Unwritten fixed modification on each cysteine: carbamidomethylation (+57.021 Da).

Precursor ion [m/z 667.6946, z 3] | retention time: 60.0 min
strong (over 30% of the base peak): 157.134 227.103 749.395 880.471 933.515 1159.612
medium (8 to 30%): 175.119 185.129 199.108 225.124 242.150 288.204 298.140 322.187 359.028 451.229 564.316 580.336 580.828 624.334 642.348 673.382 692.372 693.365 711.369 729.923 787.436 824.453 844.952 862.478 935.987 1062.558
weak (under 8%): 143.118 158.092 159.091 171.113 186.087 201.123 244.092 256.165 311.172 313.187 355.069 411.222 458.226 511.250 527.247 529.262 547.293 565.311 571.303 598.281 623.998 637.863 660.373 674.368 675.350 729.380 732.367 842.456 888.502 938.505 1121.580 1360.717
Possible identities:
* ALTDAGLSLPEALGQLEFR - 99%
Mods: none; Chemical formula: C89H145N23O29; Intensity explained: 70%; Bond coverage: 14 of 18; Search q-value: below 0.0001; Source protein: methylmalonyl-CoA mutase (mutA, Q0RFZ7); Position in protein: 257-275; Residues the ladder does not order: A1-L2, T3-G6
Fragment annotation: 749.395 (y(6)+), 1159.612 (y(10)+), 933.515 (y(8)+), 157.134 (a(2)+), 227.103 (int PE), 298.140 (int PEA), 862.478 (y(7)+), 322.187 (y(2)+), 185.129 (b(2)+), 175.119 (y(1)+), 242.150 (int QL), 711.369 (b(8)-H2O+), 199.108 (int PE-CO), 692.372 (y(5)+), 1062.558 (y(9)+), 564.316 (y(4)+), 451.229 (y(3)+), 824.453 (b(9)-H2O+), 624.334 (b(7)-H2O+), 642.348 (b(7)+), 732.367 (y(6)-NH3+), 729.380 (b(8)+), 529.262 (b(6)+), 171.113 (int GL), 244.092 (int DAG), 674.368 (y(5)-H2O+), 571.303 (y(10)-H2O++), 411.222 (int LPEA), 186.087 (int GQ), 1121.580 (b(12)-H2O+), 511.250 (b(6)-H2O+), 842.456 (b(9)+), 143.118 (int GL-CO), 675.350 (y(5)-NH3+), 201.123 (int LS), 547.293 (y(4)-NH3+), 158.092 (y(1)-NH3+)

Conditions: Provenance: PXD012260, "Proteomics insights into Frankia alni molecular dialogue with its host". The sample derives from Frankia alni ACN14a. Sample details: strain: ACN14a. The protease used was trypsin. MS/MS acquired on Q Exactive.